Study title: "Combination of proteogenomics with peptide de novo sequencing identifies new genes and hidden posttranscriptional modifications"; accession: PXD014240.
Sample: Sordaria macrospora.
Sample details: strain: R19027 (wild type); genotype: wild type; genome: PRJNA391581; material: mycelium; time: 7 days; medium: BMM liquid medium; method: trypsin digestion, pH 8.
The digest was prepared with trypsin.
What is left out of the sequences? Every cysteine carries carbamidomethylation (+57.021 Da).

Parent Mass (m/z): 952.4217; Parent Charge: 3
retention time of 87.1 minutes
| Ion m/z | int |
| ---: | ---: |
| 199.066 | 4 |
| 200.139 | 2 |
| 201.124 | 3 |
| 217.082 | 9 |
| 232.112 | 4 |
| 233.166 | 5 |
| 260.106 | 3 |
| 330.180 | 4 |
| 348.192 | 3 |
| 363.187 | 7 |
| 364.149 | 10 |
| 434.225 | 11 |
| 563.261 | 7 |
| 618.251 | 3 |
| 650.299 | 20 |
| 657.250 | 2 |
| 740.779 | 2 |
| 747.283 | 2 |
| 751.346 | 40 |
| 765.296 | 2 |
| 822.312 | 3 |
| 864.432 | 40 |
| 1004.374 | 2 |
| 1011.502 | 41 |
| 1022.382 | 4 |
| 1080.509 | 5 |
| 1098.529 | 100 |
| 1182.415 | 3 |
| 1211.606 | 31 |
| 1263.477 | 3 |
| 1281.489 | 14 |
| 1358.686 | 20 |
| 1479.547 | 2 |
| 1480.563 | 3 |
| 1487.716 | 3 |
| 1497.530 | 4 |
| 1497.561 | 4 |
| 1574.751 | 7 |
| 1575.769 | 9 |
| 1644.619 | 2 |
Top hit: EAKECM(ox)QECVSEFISFITSEASEK
ID confidence: almost certain, 99%
Chemical formula: C119H187N29O46S3 | Calculated monoisotopic mass: 2854.2347 Da | Precursor error: +3.0 ppm | Bond coverage: 16 of 23 | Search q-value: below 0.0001 | Source protein: Transcription factor CBF/NF-Y/archaeal histone domain-containing protein (SMACR_04862, A0A8S8ZU11) | Location: 72-95 | Neutral mass: 2854.243 Da | Order not shown by the fragments: E1-C5, Q7-E8, S22-K24
Peak labels: internal AK (200.14) | internal IS (201.12) | internal SE (217.08) | internal CV-CO (232.11) | internal CV (260.11) | internal FIS-H2O (330.18) | internal FIS (348.19) | y3 (363.19) | internal SEF (364.15) | y4 (434.23) | y5 (563.26) | b5 (618.25) | y6 (650.30) | b12-NH3(2+) (740.78) | b6-H2O (747.28) | y7 (751.35) | b6 (765.30) | y8 (864.43) | b8-H2O (1004.37) | y9 (1011.50) | b8 (1022.38) | y10-H2O (1080.51) | y10 (1098.53) | b9 (1182.42) | y11 (1211.61) | b10-H2O (1263.48) | b10 (1281.49) | y12 (1358.69) | b12-H2O (1479.55) | b12-NH3 (1480.56) | y13 (1487.72) | b12 (1497.56) | y14 (1574.75) | b13 (1644.62)